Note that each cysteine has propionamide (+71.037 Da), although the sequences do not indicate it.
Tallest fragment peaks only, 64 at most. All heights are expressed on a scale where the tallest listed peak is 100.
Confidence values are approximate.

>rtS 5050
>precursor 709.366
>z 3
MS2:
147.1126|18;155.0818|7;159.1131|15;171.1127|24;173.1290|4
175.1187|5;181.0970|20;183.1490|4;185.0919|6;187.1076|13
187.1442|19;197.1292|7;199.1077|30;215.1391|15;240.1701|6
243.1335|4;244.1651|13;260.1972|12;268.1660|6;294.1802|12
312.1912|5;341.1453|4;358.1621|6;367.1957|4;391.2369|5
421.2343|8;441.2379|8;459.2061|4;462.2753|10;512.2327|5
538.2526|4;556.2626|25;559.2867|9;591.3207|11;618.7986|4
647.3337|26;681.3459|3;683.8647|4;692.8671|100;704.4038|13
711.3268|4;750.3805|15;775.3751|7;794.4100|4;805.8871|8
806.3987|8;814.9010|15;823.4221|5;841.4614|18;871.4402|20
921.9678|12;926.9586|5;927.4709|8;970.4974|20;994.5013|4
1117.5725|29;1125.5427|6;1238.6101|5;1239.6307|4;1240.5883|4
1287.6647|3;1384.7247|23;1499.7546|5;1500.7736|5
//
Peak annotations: 147.11: y1 +K | 260.20: y2 +L | 391.24: y3 +M | 462.28: y4 +A | 591.32: y5 +E | 704.40: y6 +I | 841.46: y7 +H | 421.23: y7²⁺ | 970.50: y8 +E | 1117.57: y9 +F | 559.29: y9²⁺ | 1287.66: y11 +GI | 1384.72: y12 +P | 692.87: y12²⁺ | 1499.75: y13 +D | 750.38: y13²⁺ | 814.90: y14²⁺ +E | 871.44: y15²⁺ +I | 921.97: y16²⁺ +T | 647.33: y17³⁺ +P | 187.11: b2 +VS | 683.86: y12-H2O²⁺ | 805.89: y14-H2O²⁺ | 806.40: y14-NH3²⁺ | 367.20: b4-H2O | 159.11: a2 | 155.08: int(PG) | 171.11: int(GI) | 181.10: int(PT-H2O) | 185.09: int(SP) | 187.14: int(TI-CO) | 197.13: int(TI-H2O) | 199.11: int(PT) | 215.14: int(TI) | 243.13: int(IE) | 268.17: int(PGI) | 294.18: int(PTI-H2O) | 312.19: int(PTI) | 358.16: int(IED) | 459.21: int(TIED) | 556.26: int(PTIED)
Peptide: VSPTIEDPGIFEHIEAMLK (0.99)
Chemical formula: C96H152N22O30S
Theoretical neutral mass: 2125.0765 Da
Cleavages seen: 16 of 18
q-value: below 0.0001
Source protein: Acyl-CoA synthetase short-chain family member 3, mitochondrial (ACSS3, A7MB45)
Position in protein: 665-683
Protein's organism: Bos taurus
Order not shown by the fragments: V1-S2, G9-I10

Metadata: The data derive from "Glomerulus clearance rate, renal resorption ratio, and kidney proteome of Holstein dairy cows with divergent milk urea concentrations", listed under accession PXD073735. The sample derives from Bos taurus. Experimental condition: strain: German Holstein; material: kidney cortex and medulla; medium: total mixed ration, 15% crude protein. Peptides were produced with trypsin as the protease. MS/MS acquired on Q Exactive HF.